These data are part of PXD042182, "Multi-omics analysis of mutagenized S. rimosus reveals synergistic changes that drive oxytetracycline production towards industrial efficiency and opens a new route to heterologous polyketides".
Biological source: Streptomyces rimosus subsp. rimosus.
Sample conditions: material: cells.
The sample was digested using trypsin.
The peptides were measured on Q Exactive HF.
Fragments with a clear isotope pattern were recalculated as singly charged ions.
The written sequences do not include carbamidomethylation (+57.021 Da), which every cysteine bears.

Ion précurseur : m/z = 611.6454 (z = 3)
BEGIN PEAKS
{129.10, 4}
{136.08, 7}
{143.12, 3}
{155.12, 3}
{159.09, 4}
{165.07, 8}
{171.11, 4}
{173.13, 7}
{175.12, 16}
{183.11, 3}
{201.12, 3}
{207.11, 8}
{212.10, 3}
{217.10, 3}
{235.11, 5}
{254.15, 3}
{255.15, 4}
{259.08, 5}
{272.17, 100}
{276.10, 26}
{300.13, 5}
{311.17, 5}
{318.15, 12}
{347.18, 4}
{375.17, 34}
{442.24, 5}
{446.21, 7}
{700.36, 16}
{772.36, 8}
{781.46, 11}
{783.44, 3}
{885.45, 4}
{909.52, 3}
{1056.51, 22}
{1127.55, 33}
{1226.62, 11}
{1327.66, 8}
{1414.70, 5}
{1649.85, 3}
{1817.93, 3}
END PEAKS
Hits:
* FSTVAGNLGSADAVRDPR - 60%
Precursor neutral mass: 1831.914 Da
Labelled peaks: [(175.12, "y1"), (207.11, "a2"), (217.10, "b2-H2O"), (235.11, "b2"), (255.15, "y2-NH3"), (272.17, "y2"), (318.15, "b3-H2O"), (442.24, "int DAVR"), (1327.66, "y13")]